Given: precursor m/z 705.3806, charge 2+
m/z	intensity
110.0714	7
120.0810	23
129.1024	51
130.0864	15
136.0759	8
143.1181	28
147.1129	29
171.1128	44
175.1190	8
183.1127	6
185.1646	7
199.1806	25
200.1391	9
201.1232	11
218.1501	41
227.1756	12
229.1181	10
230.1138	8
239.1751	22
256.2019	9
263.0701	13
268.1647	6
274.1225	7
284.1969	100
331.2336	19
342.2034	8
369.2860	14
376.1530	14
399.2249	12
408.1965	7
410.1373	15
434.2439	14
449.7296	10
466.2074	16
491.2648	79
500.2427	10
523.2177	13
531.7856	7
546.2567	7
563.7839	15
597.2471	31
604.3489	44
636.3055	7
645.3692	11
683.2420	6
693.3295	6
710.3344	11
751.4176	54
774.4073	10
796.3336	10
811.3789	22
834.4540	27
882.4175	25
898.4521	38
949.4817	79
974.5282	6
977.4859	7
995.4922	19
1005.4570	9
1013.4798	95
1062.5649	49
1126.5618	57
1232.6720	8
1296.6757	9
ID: LGILDM[Oxidation]FLGCIAK, confident
Modified residues: oxidation on M6
Chemical formula: C64H108N14O17S2
Mass error: +0.6 ppm
Share of listed intensity explained: 78%
Backbone bonds with an ion: 12 of 12
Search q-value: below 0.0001
Organism: Mus musculus
Measured neutral mass: 1408.747 Da
Residues the ladder does not order: none
Fragment annotation:
ion	m/z
b3	284.1969
y9	1013.4798
y9-CH4SO	949.4817
y5	491.2648
y10	1126.5618
y7	751.4176
y1-H2O	129.1024
y10-CH4SO	1062.5649
b2	171.1128
y6	604.3489
y2	218.1501
y8	898.4521
y1	147.1129
a2	143.1181
y8-CH4SO	834.4540
int IL-CO	199.1806
imm. F	120.0810
y3	331.2336
y1-NH3	130.0864
y10²⁺	563.7839
int DM[Oxidation]F	410.1373
y4	434.2439
int LDM[Oxidation]	376.1530
int DM[Oxidation]	263.0701
int IL	227.1756
int GILD	399.2249
y2-NH3	201.1232
y8²⁺	449.7296
int LD	229.1181
y2-H2O	200.1391
a3	256.2019
y12	1296.6757
int ILD	342.2034
y12-CH4SO	1232.6720
int M[Oxidation]FL	408.1965
y10-CH4SO²⁺	531.7856
int LGC	274.1225
Another precursor seems to contribute: TQGNVFATDAILATLMSCTR, charge 3, m/z 705.02; its peaks: y1 175.1190, b2 230.1138, y4 466.2074, b5 500.2427, y5 597.2471, y6 710.3344, y7 811.3789, y8 882.4175, b10 1005.4570

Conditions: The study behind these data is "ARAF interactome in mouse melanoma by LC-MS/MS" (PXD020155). The sample material stems from Mus musculus. Recorded for this sample: strain: NRAS-mutated mouse melanoma cells; material: cultured melanoma cells; medium: HAM F-12 with 10% fetal bovine serum; extract: anti-ARAF immunoprecipitation, on-bead tryptic digest. enzyme=trypsin. The fragmentation method was HCD, and the measurements were made on Q Exactive HF-X.